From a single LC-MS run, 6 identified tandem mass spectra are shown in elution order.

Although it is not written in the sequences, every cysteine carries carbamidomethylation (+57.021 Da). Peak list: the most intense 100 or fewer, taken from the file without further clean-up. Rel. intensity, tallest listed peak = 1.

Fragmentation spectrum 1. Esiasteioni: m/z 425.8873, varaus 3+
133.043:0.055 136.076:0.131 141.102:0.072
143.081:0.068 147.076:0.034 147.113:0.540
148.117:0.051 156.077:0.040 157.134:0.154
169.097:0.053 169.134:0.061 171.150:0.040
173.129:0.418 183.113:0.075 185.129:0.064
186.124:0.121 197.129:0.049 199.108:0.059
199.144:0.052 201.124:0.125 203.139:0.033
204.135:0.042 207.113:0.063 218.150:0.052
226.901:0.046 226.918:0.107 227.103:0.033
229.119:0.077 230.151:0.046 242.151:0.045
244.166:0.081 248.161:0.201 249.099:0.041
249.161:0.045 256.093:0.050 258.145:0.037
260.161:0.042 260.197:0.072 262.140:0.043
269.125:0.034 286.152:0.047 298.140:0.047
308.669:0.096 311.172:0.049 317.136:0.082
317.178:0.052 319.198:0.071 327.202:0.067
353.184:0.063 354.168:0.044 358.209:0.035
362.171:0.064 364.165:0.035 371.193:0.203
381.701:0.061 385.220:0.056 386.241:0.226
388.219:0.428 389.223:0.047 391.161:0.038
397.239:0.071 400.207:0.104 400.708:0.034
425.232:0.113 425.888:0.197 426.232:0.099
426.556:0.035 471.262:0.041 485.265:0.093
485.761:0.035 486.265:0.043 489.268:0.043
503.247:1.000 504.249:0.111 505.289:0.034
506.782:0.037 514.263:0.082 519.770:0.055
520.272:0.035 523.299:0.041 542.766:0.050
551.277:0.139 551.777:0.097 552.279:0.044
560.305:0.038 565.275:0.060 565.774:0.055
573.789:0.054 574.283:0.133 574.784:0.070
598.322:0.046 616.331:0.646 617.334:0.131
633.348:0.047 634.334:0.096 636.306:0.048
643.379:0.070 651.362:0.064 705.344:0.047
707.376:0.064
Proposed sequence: REVEERLGCK
Confidence: near certain, 99%
Mass error: -0.0 ppm
Residues the ladder does not order: R1-E2
What each peak is: 133.043: imm. C(cam); 147.113: y_1; 148.117: y_1 13C; 269.125: b_2-NH3; 286.152: b_2; 308.669: y_5-NH3^2+; 317.178: y_5^2+; 364.165: y_3; 381.701: y_6^2+; 385.220: b_3; 400.207: b_6^2+; 400.708: b_6^2+ 13C; 425.888: prec^3+; 485.265: b_8^2+; 486.265: a_4; 514.263: b_4; 551.277: y_9-H2O^2+; 551.777: y_9-H2O^2+ 13C; 552.279: y_9-H2O^2+ 13C2; 565.275: b_9^2+; 565.774: b_9^2+ 13C; 633.348: y_5

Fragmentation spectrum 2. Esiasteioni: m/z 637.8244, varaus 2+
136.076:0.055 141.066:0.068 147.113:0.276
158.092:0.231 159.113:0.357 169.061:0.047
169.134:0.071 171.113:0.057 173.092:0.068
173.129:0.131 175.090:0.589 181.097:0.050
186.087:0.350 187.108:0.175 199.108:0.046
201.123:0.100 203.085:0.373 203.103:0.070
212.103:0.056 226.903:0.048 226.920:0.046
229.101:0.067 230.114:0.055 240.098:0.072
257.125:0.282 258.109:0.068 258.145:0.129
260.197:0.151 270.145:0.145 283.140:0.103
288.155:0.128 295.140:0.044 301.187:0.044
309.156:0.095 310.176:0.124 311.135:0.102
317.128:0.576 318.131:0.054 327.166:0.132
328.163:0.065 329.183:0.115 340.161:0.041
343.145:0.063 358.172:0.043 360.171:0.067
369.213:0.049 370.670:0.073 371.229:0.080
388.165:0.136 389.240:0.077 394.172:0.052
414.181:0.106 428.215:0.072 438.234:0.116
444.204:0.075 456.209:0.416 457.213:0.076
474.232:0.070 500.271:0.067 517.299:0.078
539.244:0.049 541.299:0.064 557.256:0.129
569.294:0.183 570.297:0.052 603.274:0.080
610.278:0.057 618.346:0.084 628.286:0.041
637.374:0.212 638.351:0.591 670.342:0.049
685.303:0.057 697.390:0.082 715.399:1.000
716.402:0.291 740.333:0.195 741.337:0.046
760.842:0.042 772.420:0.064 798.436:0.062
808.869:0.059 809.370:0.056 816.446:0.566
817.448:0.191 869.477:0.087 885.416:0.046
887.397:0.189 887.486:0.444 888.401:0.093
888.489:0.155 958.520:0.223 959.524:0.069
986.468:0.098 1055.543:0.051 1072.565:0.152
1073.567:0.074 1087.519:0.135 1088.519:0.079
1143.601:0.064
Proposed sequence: MANAATPTQEIK
Confidence: near certain, 99%
Mass error: +0.5 ppm
Residues the ladder does not order: none
What each peak is: 147.113: y_1; 158.092: AN-CO internal; 171.113: TP-CO internal; 173.092: AT internal; 175.090: a_2; 181.097: TP-H2O internal; 186.087: AN internal; 199.108: TP internal; 203.085: b_2; 212.103: TQ-H2O internal; 230.114: TQ internal; 240.098: QE-H2O internal; 257.125: ANA internal; 258.109: QE internal; 260.197: y_2; 270.145: ATP internal; 309.156: PTQ-H2O internal; 317.128: b_3; 318.131: b_3 13C; 327.166: PTQ internal; 328.163: ANAA internal; 358.172: NAAT internal; 360.171: a_4; 371.229: y_3-H2O; 388.165: b_4; 389.240: y_3; 428.215: TPTQ internal; 456.209: PTQE internal; 457.213: PTQE internal 13C; 500.271: y_4-NH3; 517.299: y_4; 569.294: PTQEI internal; 570.297: PTQEI internal 13C; 618.346: y_5; 697.390: y_6-H2O; 715.399: y_6; 716.402: y_6 13C; 740.333: b_8-H2O; 741.337: b_8-H2O 13C; 798.436: y_7-H2O; 816.446: y_7; 817.448: y_7 13C; 869.477: y_8-H2O; 887.486: y_8; 888.489: y_8 13C; 958.520: y_9; 959.524: y_9 13C; 1055.543: y_10-NH3; 1072.565: y_10; 1073.567: y_10 13C; 1143.601: y_11

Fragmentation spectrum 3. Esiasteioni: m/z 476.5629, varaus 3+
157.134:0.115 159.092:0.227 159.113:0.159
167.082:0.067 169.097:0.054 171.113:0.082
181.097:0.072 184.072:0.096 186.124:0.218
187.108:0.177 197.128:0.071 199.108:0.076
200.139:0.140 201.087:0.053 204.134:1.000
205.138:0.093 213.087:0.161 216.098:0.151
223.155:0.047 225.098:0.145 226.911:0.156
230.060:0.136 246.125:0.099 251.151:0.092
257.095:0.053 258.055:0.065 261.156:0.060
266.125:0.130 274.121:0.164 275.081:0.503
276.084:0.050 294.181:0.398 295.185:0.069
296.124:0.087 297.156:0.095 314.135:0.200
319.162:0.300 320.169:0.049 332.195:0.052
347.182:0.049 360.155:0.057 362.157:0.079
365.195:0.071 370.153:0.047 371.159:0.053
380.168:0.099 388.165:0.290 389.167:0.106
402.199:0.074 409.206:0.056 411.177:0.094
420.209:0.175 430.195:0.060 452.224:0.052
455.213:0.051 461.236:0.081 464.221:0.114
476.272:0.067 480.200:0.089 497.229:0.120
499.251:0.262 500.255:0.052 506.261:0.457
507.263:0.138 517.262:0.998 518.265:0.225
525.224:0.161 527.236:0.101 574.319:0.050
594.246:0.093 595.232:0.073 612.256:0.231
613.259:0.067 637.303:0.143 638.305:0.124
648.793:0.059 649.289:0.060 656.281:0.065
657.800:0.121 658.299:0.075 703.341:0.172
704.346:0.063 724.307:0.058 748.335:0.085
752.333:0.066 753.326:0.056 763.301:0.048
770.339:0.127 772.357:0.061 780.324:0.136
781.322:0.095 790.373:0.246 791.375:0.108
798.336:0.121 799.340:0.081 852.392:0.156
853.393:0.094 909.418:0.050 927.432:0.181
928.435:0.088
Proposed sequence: ICNLHSWPTDGK
Confidence: near certain, 99%
Mass error: +0.4 ppm
Residues the ladder does not order: G11-K12
What each peak is: 159.092: imm. W; 186.124: y_2-H2O; 187.108: y_2-NH3; 204.134: y_2; 205.138: y_2 13C; 246.125: a_2; 274.121: b_2; 296.124: PTD-H2O internal; 314.135: PTD internal; 319.162: y_3; 365.195: NLH internal; 370.153: b_3-H2O; 371.159: PTDG internal; 388.165: b_3; 389.167: b_3 13C; 402.199: y_4-H2O; 411.177: HSW internal; 420.209: y_4; 452.224: NLHS internal; 455.213: y_8-H2O^2+; 464.221: y_8^2+; 499.251: y_5-H2O; 500.255: y_5-H2O 13C; 517.262: y_5; 518.265: y_5 13C; 525.224: CNLH internal; 648.793: y_11-H2O^2+; 649.289: y_11-NH3^2+; 657.800: y_11^2+; 658.299: y_11^2+ 13C; 703.341: y_6; 704.346: y_6 13C; 772.357: y_7-H2O; 790.373: y_7; 791.375: y_7 13C; 909.418: y_8-H2O; 927.432: y_8; 928.435: y_8 13C

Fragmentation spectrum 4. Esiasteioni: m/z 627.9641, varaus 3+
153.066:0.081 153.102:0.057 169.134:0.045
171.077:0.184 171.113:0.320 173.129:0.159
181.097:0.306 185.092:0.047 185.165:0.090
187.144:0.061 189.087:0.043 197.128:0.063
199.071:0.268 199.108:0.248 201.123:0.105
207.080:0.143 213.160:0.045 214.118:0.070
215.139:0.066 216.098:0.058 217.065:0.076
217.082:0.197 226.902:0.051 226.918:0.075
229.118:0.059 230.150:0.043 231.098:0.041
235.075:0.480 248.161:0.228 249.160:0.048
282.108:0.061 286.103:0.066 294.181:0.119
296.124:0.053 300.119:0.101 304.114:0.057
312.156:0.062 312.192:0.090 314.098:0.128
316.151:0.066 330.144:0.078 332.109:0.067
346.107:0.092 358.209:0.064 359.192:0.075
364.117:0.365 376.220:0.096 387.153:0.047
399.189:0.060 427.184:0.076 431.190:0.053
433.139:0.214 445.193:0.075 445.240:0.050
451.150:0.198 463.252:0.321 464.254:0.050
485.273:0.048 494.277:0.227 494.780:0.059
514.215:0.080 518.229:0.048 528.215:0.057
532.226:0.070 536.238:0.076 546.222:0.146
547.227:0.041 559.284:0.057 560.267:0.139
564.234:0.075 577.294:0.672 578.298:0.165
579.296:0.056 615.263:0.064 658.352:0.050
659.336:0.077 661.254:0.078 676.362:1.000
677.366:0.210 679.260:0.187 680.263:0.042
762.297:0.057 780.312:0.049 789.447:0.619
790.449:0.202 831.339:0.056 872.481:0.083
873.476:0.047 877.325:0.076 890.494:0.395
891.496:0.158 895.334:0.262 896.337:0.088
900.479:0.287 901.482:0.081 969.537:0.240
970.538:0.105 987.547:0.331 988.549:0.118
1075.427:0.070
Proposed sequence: M[+15.9949]SESLDTDPTLVNSQTK
Confidence: near certain, 99%
Mass error: +1.7 ppm
Residues the ladder does not order: M1-S2, T16-K17
What each peak is: 171.077: b_2-CH4SO; 171.113: PT-CO internal; 173.129: SL-CO internal; 181.097: PT-H2O internal; 185.165: LV-CO internal; 187.144: TL-CO internal; 189.087: SE-CO internal; 197.128: TL-H2O internal; 199.071: SE-H2O internal; 199.108: PT internal; 201.123: SL internal; 207.080: a_2; 213.160: LV internal; 214.118: VN internal; 215.139: TL internal; 216.098: SQ internal; 217.065: b_2-H2O; 217.082: SE internal; 229.118: LD internal; 230.150: y_2-H2O; 235.075: b_2; 248.161: y_2; 286.103: SES-H2O internal; 294.181: PTL-H2O internal; 300.119: b_3-CH4SO; 304.114: SES internal; 312.192: PTL internal; 314.098: DTD-H2O internal; 316.151: SLD internal; 330.144: NSQ internal; 332.109: DTD internal; 346.107: b_3-H2O; 358.209: y_3-H2O; 359.192: y_3-NH3; 364.117: b_3; 376.220: y_3; 387.153: b_4-CH4SO; 431.190: NSQT internal; 433.139: b_4-H2O; 445.193: ESLD internal; 445.240: y_4-H2O; 451.150: b_4; 463.252: y_4; 464.254: y_4 13C; 485.273: y_9-H2O^2+; 494.277: y_9^2+; 494.780: y_9^2+ 13C; 536.238: a_5; 546.222: b_5-H2O; 547.227: b_5-H2O 13C; 559.284: y_5-H2O; 560.267: y_5-NH3; 564.234: b_5; 577.294: y_5; 578.298: y_5 13C; 579.296: y_5 13C2; 615.263: b_6-CH4SO; 658.352: y_6-H2O; 659.336: y_6-NH3; 661.254: b_6-H2O; 676.362: y_6; 677.366: y_6 13C; 679.260: b_6; 680.263: b_6 13C; 762.297: b_7-H2O; 780.312: b_7; 789.447: y_7; 790.449: y_7 13C; 831.339: b_8-CH4SO; 872.481: y_8-H2O; 873.476: y_8-H2O 13C; 877.325: b_8-H2O; 890.494: y_8; 891.496: y_8 13C; 895.334: b_8; 896.337: b_8 13C; 969.537: y_9-H2O; 970.538: y_9-H2O 13C; 987.547: y_9; 988.549: y_9 13C; 1075.427: b_10-H2O

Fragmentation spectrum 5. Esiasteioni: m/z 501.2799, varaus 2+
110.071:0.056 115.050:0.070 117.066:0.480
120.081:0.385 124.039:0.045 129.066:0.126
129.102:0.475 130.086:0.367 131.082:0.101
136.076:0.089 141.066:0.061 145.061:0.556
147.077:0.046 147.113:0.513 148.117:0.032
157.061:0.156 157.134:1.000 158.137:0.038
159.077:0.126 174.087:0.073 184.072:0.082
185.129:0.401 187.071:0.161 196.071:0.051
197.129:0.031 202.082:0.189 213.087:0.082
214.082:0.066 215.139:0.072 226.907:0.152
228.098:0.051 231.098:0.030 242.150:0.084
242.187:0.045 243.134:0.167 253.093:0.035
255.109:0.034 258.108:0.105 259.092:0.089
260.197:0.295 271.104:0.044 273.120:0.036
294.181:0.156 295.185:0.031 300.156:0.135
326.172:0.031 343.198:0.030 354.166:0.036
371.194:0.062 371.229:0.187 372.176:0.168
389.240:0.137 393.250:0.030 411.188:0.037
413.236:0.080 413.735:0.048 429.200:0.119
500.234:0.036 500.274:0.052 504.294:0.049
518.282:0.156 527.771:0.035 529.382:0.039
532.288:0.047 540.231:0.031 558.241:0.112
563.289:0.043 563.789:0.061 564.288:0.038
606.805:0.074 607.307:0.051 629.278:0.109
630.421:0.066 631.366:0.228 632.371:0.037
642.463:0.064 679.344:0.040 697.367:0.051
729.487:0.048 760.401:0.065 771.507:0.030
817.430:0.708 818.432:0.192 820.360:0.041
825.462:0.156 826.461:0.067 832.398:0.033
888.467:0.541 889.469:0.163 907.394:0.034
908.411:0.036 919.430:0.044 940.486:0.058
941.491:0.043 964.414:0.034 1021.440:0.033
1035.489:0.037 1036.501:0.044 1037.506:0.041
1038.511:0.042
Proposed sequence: LAGELEELK
Confidence: near certain, 99%
Mass error: +1.2 ppm
Residues the ladder does not order: none
What each peak is: 129.066: AG internal; 129.102: y_1-H2O; 130.086: y_1-NH3; 147.113: y_1; 148.117: y_1 13C; 157.134: a_2; 158.137: a_2 13C; 159.077: GE-CO internal; 185.129: b_2; 187.071: GE internal; 215.139: EL-CO internal; 231.098: EE-CO internal; 242.150: b_3; 242.187: y_2-H2O; 243.134: EL internal; 258.108: AGE internal; 259.092: EE internal; 260.197: y_2; 300.156: GEL internal; 343.198: a_4; 354.166: ELE-H2O internal; 371.194: b_4; 371.229: y_3-H2O; 372.176: ELE internal; 389.240: y_3; 429.200: GELE internal; 500.274: y_4-H2O; 518.282: y_4; 631.366: y_5; 632.371: y_5 13C; 817.430: y_7; 818.432: y_7 13C; 888.467: y_8; 889.469: y_8 13C

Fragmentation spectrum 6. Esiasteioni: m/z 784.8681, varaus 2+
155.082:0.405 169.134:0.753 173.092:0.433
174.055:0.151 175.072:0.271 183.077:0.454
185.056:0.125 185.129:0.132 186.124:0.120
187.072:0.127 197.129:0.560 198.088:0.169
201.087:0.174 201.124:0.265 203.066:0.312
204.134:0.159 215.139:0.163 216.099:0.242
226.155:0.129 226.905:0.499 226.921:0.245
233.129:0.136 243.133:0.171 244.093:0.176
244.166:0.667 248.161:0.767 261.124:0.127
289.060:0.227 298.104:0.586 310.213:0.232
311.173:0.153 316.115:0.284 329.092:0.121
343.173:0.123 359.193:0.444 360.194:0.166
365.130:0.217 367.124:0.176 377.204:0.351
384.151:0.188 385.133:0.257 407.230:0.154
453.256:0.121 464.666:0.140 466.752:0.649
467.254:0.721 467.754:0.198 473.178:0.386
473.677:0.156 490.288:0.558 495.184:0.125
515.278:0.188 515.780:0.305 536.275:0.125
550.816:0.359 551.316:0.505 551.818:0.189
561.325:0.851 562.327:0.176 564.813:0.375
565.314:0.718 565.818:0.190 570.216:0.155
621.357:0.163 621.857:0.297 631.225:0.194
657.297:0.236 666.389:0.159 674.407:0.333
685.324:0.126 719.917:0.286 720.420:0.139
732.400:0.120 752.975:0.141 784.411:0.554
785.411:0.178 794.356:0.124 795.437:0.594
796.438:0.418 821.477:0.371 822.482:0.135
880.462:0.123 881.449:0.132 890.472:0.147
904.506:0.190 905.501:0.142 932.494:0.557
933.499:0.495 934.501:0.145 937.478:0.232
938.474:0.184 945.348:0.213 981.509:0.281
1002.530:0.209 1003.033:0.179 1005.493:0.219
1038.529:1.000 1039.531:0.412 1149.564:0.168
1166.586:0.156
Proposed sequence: EADSQGCFIALETK
Confidence: near certain, 99%
Mass error: +1.8 ppm
Residues the ladder does not order: E1-A2, T13-K14
What each peak is: 173.092: a_2; 183.077: b_2-H2O; 201.087: b_2; 248.161: y_2; 298.104: b_3-H2O; 316.115: b_3; 359.193: y_3-H2O; 360.194: y_3-H2O 13C; 365.130: GCF internal; 377.204: y_3; 385.133: b_4-H2O; 490.288: y_4; 561.325: y_5; 562.327: y_5 13C; 570.216: b_6-H2O; 674.407: y_6; 821.477: y_7; 822.482: y_7 13C; 981.509: y_8; 1038.529: y_9; 1039.531: y_9 13C; 1149.564: y_10-NH3; 1166.586: y_10

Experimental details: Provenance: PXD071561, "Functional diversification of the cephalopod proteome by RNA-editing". Biological source: Doryteuthis pealeii. The study examines how extensive ADAR-mediated RNA editing in the squid Doryteuthis pealeii diversifies its proteome. Recoded peptides were measured by quantitative proteomics, together with acetylation, ADP-ribosylation and ubiquitin enrichments and matching abundance runs, to assess effects on protein stability, localization, modifications and activity. Peptides were produced with trypsin as the protease. Spectra were recorded on Orbitrap Exploris 480 using HCD fragmentation.